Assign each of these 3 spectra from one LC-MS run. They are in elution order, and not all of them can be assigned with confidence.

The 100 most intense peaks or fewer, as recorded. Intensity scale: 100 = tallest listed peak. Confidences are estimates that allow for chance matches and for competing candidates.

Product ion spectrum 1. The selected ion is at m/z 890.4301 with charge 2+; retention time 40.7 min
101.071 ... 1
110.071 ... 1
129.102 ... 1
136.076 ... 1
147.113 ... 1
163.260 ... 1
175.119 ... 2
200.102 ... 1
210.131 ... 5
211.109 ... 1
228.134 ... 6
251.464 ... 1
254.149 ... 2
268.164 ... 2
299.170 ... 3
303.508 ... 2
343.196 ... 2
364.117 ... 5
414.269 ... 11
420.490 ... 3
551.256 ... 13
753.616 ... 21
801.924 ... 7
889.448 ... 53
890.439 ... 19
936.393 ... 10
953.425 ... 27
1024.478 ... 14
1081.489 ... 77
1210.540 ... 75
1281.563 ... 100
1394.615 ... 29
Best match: VQASLAEGASLSDAW[+31.9898]SR
Match probability: 0.85
Precursor mass error: +1.2 ppm
Peaks accounted for:
1281.563,y12
1081.489,y10
1210.540,y11
953.425,y8
1024.478,y9
551.256,y4
936.393,y8-NH3
228.134,b2
299.170,b3
343.196,internal ASLA
175.119,y1
211.109,b2-NH3
200.102,internal QA
101.071,immonium Q

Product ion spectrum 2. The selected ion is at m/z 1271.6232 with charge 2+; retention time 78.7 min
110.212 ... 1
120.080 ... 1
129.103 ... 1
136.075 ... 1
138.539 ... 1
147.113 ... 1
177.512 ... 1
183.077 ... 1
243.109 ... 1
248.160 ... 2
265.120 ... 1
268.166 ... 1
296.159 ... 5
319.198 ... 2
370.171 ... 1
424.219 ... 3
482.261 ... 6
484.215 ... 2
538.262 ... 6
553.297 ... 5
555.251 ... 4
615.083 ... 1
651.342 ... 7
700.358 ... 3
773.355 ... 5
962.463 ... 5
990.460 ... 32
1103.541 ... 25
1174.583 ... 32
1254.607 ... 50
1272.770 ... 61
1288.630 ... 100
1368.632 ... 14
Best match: [+27.9949]-GPLQNLSDHLANPGTNNAFAYATK
Match probability: 0.90
Precursor mass error: +2.8 ppm
Peaks accounted for:
1288.630,b12
1254.607,y12
990.460,b9
1174.583,b11
1103.541,b10
1368.632,y13
651.342,b6
538.262,b5
482.261,y4
962.463,a9
296.159,b3
553.297,y5
555.251,internal PGTNNA
424.219,b4
700.358,y6
319.198,y3
248.160,y2
484.215,internal PGTNN
268.166,a3
183.077,b2
370.171,internal NPGT
243.109,internal QN
147.113,y1
136.075,immonium Y
129.103,y1-H2O
120.080,immonium F

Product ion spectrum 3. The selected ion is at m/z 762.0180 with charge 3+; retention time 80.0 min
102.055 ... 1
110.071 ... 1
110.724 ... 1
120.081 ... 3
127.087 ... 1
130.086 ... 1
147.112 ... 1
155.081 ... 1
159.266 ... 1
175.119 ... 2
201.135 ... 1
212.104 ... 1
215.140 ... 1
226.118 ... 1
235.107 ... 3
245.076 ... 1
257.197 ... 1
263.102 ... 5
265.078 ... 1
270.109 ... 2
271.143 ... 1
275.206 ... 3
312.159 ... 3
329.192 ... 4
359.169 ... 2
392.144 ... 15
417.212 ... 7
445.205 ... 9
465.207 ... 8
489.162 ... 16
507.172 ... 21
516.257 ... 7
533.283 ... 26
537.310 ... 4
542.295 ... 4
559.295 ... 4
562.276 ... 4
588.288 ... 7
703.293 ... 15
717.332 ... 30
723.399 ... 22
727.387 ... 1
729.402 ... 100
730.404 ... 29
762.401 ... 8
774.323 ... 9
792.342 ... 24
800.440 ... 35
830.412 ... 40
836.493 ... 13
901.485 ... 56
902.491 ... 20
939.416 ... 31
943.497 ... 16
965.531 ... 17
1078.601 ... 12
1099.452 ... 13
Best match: [+27.9949]-DALHPTEFC[+57.0215]QNLLEQMGPR
Match probability: 0.70
Peaks accounted for:
830.412,y7
939.416,b8
717.332,y6
792.342,b7
943.497,y8
1099.452,b9
465.207,b4
588.288,y5
329.192,y3
120.081,immonium F
359.169,y6 2+
175.119,y1
110.071,immonium H
102.055,immonium E

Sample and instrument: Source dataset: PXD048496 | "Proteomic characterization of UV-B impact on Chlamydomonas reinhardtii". The sample is from Chlamydomonas reinhardtii. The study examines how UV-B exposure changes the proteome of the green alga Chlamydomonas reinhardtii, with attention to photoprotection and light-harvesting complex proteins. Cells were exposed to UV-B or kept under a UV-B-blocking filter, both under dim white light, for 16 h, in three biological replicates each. Recorded for this sample: material: cells, membrane-enriched pellet; treatment: UV-B; time: 16 h; medium: High Salt Medium. For digestion, trypsin was used. The experiment used Q Exactive HF as its mass spectrometer.